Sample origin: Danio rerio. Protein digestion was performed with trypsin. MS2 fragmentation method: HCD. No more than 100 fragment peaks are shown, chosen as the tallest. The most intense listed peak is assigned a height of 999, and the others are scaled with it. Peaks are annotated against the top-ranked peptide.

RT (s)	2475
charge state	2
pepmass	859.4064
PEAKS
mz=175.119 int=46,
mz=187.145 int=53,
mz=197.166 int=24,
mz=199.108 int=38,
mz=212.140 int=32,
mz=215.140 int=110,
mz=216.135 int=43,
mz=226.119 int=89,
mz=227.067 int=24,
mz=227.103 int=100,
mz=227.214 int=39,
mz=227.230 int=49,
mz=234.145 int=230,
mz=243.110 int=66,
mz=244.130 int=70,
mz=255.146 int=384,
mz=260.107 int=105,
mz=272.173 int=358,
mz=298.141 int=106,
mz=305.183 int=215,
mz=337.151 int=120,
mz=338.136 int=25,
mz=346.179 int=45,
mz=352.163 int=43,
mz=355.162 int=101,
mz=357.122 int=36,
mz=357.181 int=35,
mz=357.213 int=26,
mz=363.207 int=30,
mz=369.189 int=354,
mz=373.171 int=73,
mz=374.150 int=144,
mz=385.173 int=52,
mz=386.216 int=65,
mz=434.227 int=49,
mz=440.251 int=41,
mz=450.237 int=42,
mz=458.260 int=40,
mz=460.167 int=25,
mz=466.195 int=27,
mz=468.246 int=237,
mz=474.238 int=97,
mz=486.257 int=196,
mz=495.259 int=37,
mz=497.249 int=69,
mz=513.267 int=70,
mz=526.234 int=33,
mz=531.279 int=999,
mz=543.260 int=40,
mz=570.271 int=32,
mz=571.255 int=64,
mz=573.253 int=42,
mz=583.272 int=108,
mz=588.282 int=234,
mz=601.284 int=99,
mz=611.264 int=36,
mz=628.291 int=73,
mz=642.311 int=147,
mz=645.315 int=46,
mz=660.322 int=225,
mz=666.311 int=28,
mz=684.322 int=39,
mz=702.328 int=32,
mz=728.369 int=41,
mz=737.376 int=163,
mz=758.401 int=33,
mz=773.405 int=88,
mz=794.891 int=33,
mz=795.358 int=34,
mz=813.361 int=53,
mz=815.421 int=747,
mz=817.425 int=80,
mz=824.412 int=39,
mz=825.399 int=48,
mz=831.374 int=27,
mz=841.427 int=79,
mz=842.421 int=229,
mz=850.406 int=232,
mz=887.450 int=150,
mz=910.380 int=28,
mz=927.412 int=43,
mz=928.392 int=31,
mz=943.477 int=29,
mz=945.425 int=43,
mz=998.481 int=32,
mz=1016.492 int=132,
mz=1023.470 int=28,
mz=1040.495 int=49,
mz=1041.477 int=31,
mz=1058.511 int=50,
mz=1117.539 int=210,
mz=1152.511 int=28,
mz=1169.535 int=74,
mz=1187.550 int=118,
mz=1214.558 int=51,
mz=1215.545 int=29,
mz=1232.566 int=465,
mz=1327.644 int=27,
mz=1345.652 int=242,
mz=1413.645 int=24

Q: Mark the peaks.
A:
234.145 → y2
305.183 → y3
434.227 → y4
531.279 → y5
660.322 → y6
773.405 → y7
887.450 → y8
1016.492 → y9
1117.539 → y10
1232.566 → y11
1345.652 → y12
737.376 → y13++
794.891 → y14++
373.171 → b3
486.257 → b4
601.284 → b5
702.328 → b6
831.374 → b7
945.425 → b8
1058.511 → b9
1187.550 → b10
1413.645 → b12
216.135 → y2-H2O
513.267 → y5-H2O
642.311 → y6-H2O
998.481 → y9-H2O
1214.558 → y11-H2O
1215.545 → y11-NH3
1327.644 → y12-H2O
728.369 → y13-H2O++
227.067 → b2-H2O
355.162 → b3-H2O
468.246 → b4-H2O
583.272 → b5-H2O
684.322 → b6-H2O
813.361 → b7-H2O
927.412 → b8-H2O
928.392 → b8-NH3
1040.495 → b9-H2O
1041.477 → b9-NH3
1169.535 → b10-H2O
458.260 → a4
850.406 → precursor-H2O++
199.108 → int(EP-CO)
227.103 → int(EP)
244.130 → int(DK)
298.141 → int(PEA)
357.181 → int(ENI)
357.213 → int(DKL)
385.173 → int(PEAS)
460.167 → int(DTEN)

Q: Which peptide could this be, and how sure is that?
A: EDKLDTENIEPEASK [highly likely, 90%]

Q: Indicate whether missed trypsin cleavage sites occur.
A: The missed-cleavage count is 1, with no cut after K3.

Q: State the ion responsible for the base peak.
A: At m/z 531.279: y5, corresponding to the last 5 residues (PEASK), charge 1+.

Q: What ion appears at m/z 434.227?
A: Ion: y4. m/z: 434.227. Corresponds to the last 4 residues (EASK), charge 1+.